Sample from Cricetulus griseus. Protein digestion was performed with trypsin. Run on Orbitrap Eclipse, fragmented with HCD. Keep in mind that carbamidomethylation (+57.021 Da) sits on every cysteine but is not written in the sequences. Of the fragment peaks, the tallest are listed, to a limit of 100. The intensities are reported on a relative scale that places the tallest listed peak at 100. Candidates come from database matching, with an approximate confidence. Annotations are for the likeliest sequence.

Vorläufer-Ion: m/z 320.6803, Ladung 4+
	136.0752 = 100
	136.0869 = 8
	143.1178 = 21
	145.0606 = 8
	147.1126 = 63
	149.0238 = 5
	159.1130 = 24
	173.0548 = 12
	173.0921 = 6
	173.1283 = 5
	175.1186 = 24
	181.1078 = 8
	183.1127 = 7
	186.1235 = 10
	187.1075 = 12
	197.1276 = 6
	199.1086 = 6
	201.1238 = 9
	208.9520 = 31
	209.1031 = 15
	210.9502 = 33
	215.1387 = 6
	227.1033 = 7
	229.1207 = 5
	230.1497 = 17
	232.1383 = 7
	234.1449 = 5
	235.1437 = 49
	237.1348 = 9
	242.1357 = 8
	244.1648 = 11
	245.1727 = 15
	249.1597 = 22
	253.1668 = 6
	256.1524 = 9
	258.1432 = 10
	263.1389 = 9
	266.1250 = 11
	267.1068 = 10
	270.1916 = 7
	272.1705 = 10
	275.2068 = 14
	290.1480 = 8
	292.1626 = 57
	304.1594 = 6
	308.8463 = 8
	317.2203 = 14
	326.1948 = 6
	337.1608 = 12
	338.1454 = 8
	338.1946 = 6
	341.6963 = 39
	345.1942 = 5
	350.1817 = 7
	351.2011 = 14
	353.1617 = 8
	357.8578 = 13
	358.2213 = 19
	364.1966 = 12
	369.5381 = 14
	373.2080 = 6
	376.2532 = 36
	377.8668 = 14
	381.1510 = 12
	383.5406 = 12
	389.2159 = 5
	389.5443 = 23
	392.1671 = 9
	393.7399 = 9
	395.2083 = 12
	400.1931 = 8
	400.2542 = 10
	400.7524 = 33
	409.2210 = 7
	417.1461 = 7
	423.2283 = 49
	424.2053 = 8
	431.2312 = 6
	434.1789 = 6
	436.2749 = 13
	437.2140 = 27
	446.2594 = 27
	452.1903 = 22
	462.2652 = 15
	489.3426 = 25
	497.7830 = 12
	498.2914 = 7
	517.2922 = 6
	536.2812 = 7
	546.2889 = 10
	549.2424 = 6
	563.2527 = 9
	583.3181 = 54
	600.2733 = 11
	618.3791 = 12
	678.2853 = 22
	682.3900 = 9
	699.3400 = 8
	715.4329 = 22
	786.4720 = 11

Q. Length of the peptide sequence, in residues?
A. Number of residues: 12.

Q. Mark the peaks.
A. 147.11 y1 | 275.21 y2 | 376.25 y3 | 489.34 y4 | 245.17 y4 2+ | 618.38 y5 | 715.43 y6 | 358.22 y6 2+ | 786.47 y7 | 393.74 y7 2+ | 462.27 y8 2+ | 497.78 y9 2+ | 351.20 y10 3+ | 389.54 y11 3+ | 229.12 b2 | 517.29 y10-H2O 2+ | 201.12 a2 | 258.14 a3 | 266.13 GAH internal | 337.16 GAHA internal | 381.15 DGAH internal

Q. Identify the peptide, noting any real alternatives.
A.
1. LDGAHAPELTKK | secure
Looks chimeric with: LYVHEAVK (3+, m/z 320.18): 317.22 y3 | 446.26 y4 | 583.32 y5 | 682.39 y6